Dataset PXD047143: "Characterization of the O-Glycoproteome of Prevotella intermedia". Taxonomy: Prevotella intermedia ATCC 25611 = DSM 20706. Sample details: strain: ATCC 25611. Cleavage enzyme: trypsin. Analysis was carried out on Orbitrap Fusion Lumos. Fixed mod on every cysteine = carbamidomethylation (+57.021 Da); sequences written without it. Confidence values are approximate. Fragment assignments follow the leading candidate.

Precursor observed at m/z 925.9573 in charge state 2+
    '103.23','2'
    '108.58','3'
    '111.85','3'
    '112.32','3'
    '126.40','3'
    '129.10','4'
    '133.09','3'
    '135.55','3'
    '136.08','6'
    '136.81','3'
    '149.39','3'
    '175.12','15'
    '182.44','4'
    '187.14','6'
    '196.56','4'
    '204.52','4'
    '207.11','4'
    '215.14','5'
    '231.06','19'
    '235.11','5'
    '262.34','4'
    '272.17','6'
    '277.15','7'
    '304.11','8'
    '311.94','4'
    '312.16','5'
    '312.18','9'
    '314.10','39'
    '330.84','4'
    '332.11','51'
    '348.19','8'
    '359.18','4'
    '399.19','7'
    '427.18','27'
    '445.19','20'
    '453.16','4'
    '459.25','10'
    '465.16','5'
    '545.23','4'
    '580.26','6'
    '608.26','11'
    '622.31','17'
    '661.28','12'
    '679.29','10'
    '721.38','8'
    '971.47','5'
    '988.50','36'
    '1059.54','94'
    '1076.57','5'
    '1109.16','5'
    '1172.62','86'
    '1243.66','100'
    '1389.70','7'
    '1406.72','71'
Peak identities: 175.12 y1 +R, 312.18 y2 +H, 459.25 y3 +F, 622.31 y4 +Y, 721.38 y5 +V, 988.50 y8 +N(-nh3)GI, 1059.54 y9 +A, 1172.62 y10 +L, 1243.66 y11 +A, 1406.72 y12 +Y, 231.06 b2 +DD, 332.11 b3 +T, 445.19 b4 +L, 608.26 b5 +Y, 679.29 b6 +A, 971.47 y8-NH3, 1389.70 y12-NH3, 314.10 b3-H2O, 427.18 b4-H2O, 661.28 b6-H2O, 304.11 a3, 580.26 a5, 187.14 int(TL-CO), 207.11 int(YA-CO), 215.14 int(TL), 235.11 int(YA), 277.15 int(LY), 348.19 int(LYA), 136.08 immonium Y
Interpretation: DDTLYALAN(-nh3)GIVYFHR, leaning, 70% or something unlisted, doubtful, 30%
Precursor neutral mass: 1849.900 Da